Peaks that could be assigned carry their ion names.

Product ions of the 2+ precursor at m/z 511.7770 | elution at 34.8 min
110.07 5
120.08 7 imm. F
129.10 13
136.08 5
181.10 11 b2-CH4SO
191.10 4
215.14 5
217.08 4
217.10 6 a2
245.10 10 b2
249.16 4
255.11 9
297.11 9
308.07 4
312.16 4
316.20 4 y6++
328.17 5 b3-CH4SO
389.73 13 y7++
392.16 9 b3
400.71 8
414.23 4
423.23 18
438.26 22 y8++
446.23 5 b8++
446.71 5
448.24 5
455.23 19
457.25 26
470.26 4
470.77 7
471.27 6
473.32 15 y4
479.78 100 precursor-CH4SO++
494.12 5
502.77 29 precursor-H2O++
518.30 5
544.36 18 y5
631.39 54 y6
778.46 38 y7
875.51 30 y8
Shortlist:
  M[Oxidation]PFSAGKRI - 0.99
PTMs: oxidation on M1 | Formula: C45H75N13O12S | Bond coverage: 6 of 8 | Observed mass: 1021.539 Da

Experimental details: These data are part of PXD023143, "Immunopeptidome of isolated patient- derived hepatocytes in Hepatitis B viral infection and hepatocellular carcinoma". Species of origin: Homo sapiens. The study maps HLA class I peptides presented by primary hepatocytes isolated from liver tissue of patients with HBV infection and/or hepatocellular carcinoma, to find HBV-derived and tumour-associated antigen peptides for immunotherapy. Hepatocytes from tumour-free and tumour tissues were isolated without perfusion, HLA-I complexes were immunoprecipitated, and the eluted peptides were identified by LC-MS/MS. Conditions of this sample: extract: HLA-I bound peptides (immunoprecipitation). These are peptides measured without any protease digest. Fragment spectra were generated by HCD and measured on Orbitrap Fusion Lumos.